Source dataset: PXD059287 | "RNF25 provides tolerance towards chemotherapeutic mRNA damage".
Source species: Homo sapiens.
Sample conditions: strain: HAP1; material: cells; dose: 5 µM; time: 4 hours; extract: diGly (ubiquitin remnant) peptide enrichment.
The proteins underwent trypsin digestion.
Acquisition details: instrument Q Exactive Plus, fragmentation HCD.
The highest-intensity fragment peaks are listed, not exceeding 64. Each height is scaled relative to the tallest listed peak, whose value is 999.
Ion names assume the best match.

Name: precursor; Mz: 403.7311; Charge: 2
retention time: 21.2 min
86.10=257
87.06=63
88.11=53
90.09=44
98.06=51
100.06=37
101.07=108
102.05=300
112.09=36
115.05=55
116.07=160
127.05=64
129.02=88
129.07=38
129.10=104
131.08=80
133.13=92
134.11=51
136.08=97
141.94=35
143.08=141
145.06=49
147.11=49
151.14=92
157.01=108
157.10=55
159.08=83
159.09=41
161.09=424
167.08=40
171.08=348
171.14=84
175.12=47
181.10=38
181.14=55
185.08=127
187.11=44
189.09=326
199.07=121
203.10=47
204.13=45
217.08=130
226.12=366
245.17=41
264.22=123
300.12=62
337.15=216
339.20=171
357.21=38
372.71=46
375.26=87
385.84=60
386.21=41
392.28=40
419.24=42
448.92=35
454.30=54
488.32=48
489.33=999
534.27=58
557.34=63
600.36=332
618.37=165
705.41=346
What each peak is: [(86.10, "immonium L/I"), (101.07, "immonium Q"), (102.05, "immonium E"), (133.13, "y(1)-H2O"), (134.11, "y(1)-NH3"), (151.14, "y(1)"), (161.09, "a(2)"), (171.08, "b(2)-H2O"), (189.09, "b(2)"), (199.07, "internal-SE-H2O"), (217.08, "internal-SE"), (226.12, "internal-PQ"), (245.17, "y(4)++"), (264.22, "y(2)"), (300.12, "b(3)-H2O"), (339.20, "internal-PQL"), (375.26, "y(3)-NH3"), (392.28, "y(3)"), (489.33, "y(4)"), (600.36, "y(5)-H2O"), (618.37, "y(5)"), (705.41, "y(6)")]
Sequences that fit:
#1 TSEPQLK[Label:2H(4)] [0.99]
Precursor mass error: -0.9 ppm; Intensity explained: 64%; Backbone bonds with an ion: 6 of 6; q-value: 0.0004